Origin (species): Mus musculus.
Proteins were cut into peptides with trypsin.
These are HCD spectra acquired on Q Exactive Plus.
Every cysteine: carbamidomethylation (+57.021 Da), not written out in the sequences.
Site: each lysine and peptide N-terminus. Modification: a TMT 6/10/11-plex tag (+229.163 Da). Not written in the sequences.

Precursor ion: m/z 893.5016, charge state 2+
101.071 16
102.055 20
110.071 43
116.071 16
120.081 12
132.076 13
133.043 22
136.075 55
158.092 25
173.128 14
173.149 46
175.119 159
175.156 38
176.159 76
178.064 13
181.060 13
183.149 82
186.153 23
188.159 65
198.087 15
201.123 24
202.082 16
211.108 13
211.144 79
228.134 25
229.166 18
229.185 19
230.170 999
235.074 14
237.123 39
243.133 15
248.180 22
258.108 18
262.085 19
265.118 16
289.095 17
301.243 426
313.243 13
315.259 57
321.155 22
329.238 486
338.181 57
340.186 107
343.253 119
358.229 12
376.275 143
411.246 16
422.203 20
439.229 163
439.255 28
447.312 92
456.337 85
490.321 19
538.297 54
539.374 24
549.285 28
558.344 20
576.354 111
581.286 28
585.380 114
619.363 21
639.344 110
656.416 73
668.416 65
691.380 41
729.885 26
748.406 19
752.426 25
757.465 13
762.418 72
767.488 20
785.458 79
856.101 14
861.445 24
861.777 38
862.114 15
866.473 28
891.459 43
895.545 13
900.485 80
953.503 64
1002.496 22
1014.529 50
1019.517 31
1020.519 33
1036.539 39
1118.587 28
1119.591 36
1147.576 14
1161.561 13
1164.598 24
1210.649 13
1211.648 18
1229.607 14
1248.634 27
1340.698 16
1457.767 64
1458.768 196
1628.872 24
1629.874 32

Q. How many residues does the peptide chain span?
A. Number of residues: 12.

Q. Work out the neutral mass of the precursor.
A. 1784.989 Da, the result of (m/z minus 1.00728) times 2.

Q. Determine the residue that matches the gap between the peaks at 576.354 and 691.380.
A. The step is 115.026; aspartate (D) has residue mass 115.027 and matches it.

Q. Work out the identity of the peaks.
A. 376.275 = y1 | 447.312 = y2 | 576.354 = y3 | 691.380 = y4 | 762.418 = y5 | 891.459 = y6 | 1019.517 = y7 | 1118.587 = y8 | 1457.767 = y11 | 329.238 = b1 | 539.374 = b3 | 668.416 = b4 | 767.488 = b5 | 895.545 = b6 | 1210.649 = b9 | 558.344 = y3-H2O | 1002.496 = y7-NH3 | 1229.607 = y9-H2O | 301.243 = a1 | 340.186 = PLE internal | 439.255 = PLEV internal | 101.071 = imm(Q) | 102.055 = imm(E) | 230.170 = intact tag | 1020.519 = y7 isotope | 1119.591 = y8 isotope | 1211.648 = b9 isotope

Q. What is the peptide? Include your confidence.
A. VPLEVQEADEAK
Chance of being right: 99%